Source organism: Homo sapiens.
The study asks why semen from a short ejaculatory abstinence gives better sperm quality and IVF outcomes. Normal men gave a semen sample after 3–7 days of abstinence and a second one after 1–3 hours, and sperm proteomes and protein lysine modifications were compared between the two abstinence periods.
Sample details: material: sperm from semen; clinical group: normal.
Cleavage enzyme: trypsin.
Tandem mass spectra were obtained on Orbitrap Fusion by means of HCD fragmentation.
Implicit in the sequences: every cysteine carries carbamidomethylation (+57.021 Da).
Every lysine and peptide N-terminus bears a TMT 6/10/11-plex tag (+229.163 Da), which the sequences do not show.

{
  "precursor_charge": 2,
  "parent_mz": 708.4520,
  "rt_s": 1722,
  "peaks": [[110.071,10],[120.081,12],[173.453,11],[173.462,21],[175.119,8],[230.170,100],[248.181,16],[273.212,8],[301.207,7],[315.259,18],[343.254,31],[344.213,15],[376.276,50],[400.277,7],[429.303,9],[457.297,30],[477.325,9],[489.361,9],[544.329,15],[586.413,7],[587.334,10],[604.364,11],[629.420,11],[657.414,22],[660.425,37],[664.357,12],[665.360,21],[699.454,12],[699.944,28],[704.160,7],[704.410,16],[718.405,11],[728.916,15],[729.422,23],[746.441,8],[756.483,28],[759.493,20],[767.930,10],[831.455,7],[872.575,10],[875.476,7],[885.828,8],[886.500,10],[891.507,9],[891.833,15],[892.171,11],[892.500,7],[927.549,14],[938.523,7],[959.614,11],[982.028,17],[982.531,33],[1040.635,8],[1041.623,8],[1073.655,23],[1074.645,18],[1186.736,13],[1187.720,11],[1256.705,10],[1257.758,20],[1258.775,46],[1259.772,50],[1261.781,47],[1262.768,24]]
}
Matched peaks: 376.28 y1 +K; 489.36 y2 +L; 660.43 y4 +GN; 759.49 y5 +V; 872.58 y6 +L; 959.61 y7 +S; 1073.66 y8 +N; 343.25 b1 +L; 457.30 b2 +N; 544.33 b3 +S; 657.41 b4 +L; 756.48 b5 +V; 927.55 b7 +GN; 1040.64 b8 +L; 315.26 a1; 429.30 a2; 629.42 a4; 699.45 precursor-18^2+; 699.94 precursor-17^2+; 230.17 tag ion
ID: LNSLVGNLK 0.99
Mass error: -1.3 ppm; Share of listed intensity explained: 43%; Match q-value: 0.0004; Source protein: Fibrous sheath-interacting protein 2 (FSIP2, Q5CZC0); Location: 3680-3688; Species: Homo sapiens; Order taken from the database: G6-N7